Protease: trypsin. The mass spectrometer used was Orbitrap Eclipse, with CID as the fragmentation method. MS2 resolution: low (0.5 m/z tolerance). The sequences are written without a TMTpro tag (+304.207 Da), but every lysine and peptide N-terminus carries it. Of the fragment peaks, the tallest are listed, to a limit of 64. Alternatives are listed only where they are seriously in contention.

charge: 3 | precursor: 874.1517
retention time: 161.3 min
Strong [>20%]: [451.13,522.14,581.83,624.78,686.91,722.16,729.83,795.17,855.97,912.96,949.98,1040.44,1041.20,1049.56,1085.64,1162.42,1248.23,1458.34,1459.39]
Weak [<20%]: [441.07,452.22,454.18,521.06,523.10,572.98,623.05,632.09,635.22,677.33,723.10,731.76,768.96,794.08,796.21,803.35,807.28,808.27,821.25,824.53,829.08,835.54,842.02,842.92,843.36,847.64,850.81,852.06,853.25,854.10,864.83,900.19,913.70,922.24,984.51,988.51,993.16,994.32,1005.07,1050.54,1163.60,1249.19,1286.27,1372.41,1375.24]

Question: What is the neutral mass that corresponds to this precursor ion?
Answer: Subtract 1.00728 from the m/z and multiply the result by 3: 2619.433 Da.

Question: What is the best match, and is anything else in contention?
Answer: NNVYPIDQPIPDEVSLAK - 99%

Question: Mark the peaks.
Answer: y1 = 451.13, y2 = 522.14, y3 = 635.22, y4 = 722.16, y5 = 821.25, y8 = 1162.42, y8 2+ = 581.83, y10 2+ = 686.91, y12 2+ = 808.27, y13 2+ = 864.83, y14 2+ = 913.70, b3 = 632.09, b4 = 795.17, b8 2+ = 624.78, b10 2+ = 729.83, b13 2+ = 900.19, b14 2+ = 949.98, b15 2+ = 993.16, b17 2+ = 1085.64, y5-H2O = 803.35, y13-H2O 2+ = 855.97, b15-H2O 2+ = 984.51, y1 13C = 452.22, y2 13C = 523.10, y4 13C = 723.10, b4 13C = 796.21, y8 13C = 1163.60

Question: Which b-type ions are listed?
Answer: b3, b4, b8, b10, b13, b14, b15 and b17.

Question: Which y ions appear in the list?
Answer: y1, y2, y3, y4, y5, y8, y10, y12, y13 and y14.

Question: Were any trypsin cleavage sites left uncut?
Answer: There are none.